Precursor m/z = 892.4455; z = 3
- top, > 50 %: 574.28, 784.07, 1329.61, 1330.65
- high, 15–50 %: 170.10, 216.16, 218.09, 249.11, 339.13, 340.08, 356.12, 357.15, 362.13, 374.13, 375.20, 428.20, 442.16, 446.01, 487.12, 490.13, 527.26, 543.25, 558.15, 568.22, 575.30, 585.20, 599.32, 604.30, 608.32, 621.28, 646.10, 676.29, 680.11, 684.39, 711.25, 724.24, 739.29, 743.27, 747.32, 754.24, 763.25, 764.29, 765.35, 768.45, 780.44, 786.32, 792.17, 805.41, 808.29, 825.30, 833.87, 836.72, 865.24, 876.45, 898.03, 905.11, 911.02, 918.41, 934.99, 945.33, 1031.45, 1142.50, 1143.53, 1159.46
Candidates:
1. NMQIDTSGELTGVGIQLTQDPDSKK (highly likely, 90%)
PTMs: none | Explained intensity: 33% | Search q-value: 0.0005 | Species: Trichodesmium erythraeum | Measured neutral mass: 2674.315 Da | Residues the ladder does not order: N1-Q3, D5-T11, G12-V13, G14-I15, T18-D20, P21-D22, S23-K25
Fragment ions: 574.28 is y5, 1329.61 is y12, 1330.65 is y12 iso1, 374.13 is b3, 918.41 is y8, 1031.45 is y9, 575.30 is y5 iso1, 1159.46 is y10, 357.15 is b3-NH3, 218.09 is a2, 1142.50 is y10-NH3 or y22-H2O^2, 362.13 is y3, 356.12 is b3-H2O, 743.27 is y14^2, 487.12 is b4, 585.20 is b5-NH3

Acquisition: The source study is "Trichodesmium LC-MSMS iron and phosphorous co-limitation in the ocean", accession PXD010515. Source organism: Trichodesmium erythraeum IMS101. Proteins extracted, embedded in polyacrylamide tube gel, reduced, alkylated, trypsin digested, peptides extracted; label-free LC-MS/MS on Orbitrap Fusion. The sample: strain: IMS101. Proteins were proteolysed with trypsin. The experiment used Orbitrap Fusion as its mass spectrometer. Fragment masses are of low resolution, good to about 0.5 m/z.